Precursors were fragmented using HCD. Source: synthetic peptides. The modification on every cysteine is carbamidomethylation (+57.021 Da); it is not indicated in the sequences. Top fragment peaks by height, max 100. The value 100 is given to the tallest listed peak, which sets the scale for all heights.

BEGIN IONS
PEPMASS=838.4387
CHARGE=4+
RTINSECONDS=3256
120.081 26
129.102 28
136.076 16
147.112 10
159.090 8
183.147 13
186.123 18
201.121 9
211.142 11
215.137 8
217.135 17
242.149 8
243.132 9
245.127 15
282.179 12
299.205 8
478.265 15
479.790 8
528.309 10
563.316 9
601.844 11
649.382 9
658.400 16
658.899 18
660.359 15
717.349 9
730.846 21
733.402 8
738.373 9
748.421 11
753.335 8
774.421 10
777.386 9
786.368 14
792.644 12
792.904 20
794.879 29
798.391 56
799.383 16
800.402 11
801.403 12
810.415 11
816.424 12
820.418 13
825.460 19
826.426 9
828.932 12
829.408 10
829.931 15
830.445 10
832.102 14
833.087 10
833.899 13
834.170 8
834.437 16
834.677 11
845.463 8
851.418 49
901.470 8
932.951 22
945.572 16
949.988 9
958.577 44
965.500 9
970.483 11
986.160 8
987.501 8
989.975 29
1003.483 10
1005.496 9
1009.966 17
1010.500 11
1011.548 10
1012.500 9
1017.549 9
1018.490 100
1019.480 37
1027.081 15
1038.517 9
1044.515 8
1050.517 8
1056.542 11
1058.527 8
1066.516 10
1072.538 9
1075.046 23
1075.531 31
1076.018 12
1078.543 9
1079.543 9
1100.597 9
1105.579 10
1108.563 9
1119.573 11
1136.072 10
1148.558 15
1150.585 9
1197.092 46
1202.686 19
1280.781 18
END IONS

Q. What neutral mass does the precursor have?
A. By the relation M = (m/z − 1.00728) × 4, M is 3349.726 Da.

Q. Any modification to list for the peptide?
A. No reportable modification.

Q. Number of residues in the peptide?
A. 30 residues.

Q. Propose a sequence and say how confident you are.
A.
1. GKLPPGPTPLPFIGNYLQLNTEHICDSIMK	very strong, 99%

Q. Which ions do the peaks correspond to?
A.
mz,ion
120.081,F immonium
129.102,y_1-18
136.076,Y immonium
147.112,y_1
183.147,int. LP-28
186.123,b_2
201.121,int. SI
211.142,int. LP
217.135,int. PF-28
242.149,int. LQ
245.127,int. PF
282.179,b_3-17
299.205,b_3
478.265,y_4
479.790,b_10^2
528.309,b_11^2
563.316,int. PGPTPL
601.844,b_12^2
649.382,b_13-18^2
658.400,b_13^2
658.899,b_13^2 M+1
730.846,y_12^2
748.421,b_8
753.335,y_6
786.368,y_13-17^2
794.879,y_13^2
798.391,y_20^3
825.460,b_16^2
834.170,p-17^4
851.418,y_14^2
932.951,y_15^2
958.577,b_10
987.501,b_27^3
989.975,y_16^2
1003.483,y_8
1009.966,y_17-17^2
1018.490,y_17^2
1066.516,y_18-17^2
1148.558,y_19^2
1197.092,y_20^2
1202.686,b_12

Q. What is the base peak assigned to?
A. m/z 1018.490 represents y_17^2, namely the last 17 residues (GNYLQLNTEHICDSIMK), charge 2+.